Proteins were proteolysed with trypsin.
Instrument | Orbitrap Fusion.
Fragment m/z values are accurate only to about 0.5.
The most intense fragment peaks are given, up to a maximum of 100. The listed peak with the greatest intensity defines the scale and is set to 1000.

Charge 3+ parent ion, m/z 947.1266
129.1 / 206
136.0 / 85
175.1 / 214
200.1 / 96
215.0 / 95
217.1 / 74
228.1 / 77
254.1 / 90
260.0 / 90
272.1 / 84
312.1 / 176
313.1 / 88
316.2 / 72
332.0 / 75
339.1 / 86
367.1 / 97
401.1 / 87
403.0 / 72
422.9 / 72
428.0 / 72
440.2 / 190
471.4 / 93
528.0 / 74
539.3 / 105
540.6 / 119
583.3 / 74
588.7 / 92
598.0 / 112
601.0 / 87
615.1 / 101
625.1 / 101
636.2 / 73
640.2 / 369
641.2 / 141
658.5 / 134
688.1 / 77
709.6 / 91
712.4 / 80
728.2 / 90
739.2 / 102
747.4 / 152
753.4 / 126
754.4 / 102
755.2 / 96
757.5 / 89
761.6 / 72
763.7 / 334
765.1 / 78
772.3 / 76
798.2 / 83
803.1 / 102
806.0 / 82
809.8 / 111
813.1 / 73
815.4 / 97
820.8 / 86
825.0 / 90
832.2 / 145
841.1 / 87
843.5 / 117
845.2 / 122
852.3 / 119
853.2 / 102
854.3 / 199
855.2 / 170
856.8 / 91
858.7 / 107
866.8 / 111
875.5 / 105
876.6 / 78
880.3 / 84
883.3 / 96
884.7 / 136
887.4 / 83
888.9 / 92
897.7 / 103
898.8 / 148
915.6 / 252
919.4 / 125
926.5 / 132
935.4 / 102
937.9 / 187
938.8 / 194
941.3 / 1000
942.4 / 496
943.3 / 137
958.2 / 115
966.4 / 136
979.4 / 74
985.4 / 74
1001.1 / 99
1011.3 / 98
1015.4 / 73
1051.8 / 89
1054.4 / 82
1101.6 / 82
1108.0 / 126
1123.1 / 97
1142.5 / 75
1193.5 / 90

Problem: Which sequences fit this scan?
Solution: ELNHMNLNNLSEDSSSISTITVQHR [confident, 99%]

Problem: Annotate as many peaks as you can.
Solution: [(175.1, "y1"), (215.0, "a2"), (312.1, "y2"), (339.1, "b3-H2O"), (428.0, "y7²⁺"), (440.2, "y3"), (528.0, "y9²⁺"), (539.3, "y4"), (625.1, "b5"), (640.2, "y5"), (641.2, "y5 isotope"), (658.5, "y12²⁺"), (739.2, "b6"), (753.4, "y6"), (852.3, "b7"), (854.3, "y7"), (966.4, "b8"), (1054.4, "y9"), (1108.0, "y20²⁺"), (1193.5, "b10")]

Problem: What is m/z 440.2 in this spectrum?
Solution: That peak, m/z 440.2, is y3: the last 3 residues (QHR), charge 1+.

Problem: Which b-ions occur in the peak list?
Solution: b5, b6, b7, b8 and b10.

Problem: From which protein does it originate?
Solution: Sponge, isoform E (spg, Q9VAS8, Drosophila melanogaster), residues 1828 to 1852.